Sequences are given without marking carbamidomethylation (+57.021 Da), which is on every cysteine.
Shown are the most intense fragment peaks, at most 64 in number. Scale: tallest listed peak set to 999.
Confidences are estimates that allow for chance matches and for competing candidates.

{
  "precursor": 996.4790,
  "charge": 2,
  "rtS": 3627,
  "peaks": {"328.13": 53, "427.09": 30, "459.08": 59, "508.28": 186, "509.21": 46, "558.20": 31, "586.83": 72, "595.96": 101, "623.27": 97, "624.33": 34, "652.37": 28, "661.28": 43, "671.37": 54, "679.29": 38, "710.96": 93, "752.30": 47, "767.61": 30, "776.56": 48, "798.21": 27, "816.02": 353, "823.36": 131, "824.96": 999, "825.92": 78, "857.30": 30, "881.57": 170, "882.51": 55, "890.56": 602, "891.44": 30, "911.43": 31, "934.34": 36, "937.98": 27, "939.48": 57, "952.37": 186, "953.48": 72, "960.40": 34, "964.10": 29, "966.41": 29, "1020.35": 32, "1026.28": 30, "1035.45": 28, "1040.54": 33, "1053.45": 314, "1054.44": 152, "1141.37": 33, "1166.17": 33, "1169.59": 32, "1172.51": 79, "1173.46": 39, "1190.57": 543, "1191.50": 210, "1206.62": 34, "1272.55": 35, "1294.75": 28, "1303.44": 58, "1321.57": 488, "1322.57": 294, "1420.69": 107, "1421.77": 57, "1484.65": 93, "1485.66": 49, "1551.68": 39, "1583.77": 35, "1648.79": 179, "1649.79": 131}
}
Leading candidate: VIMPMVMHTEAEDVSFR, highly likely, 90%
Modifications: none
Formula: C86H138N22O26S3
Precursor error: +6.0 ppm
Explained intensity: 86%
Measured neutral mass: 1990.943 Da
Marked peaks: 508.28 [y4]; 509.21 [y4 13C]; 595.96 [y10++]; 623.27 [y5]; 624.33 [y5 13C]; 661.28 [y11++]; 671.37 [b6]; 710.96 [y12++]; 752.30 [y6]; 776.56 [y13++]; 816.02 [y14-H2O++]; 823.36 [y7]; 824.96 [y14++]; 881.57 [y15-H2O++]; 890.56 [y15++]; 911.43 [a8]; 934.34 [y8-H2O]; 939.48 [b8]; 952.37 [y8]; 953.48 [y8 13C]; 1035.45 [y9-H2O]; 1040.54 [b9]; 1053.45 [y9]; 1054.44 [y9 13C]; 1169.59 [b10]; 1172.51 [y10-H2O]; 1190.57 [y10]; 1191.50 [y10 13C]; 1321.57 [y11]; 1322.57 [y11 13C]; 1420.69 [y12]; 1421.77 [y12 13C]; 1484.65 [b13]; 1485.66 [b13 13C]; 1551.68 [y13]; 1583.77 [b14]; 1648.79 [y14]; 1649.79 [y14 13C]

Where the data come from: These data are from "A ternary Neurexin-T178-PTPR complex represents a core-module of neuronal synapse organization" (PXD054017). Species listed for the study: Mus musculus and Rattus norvegicus. Conditions of this sample: material: brain membrane fraction; treatment: affinity purification with anti-NRX3; method: Orbitrap Elite, CID top10. The digest was prepared with trypsin. The fragment scans are low resolution (about ±0.5 m/z).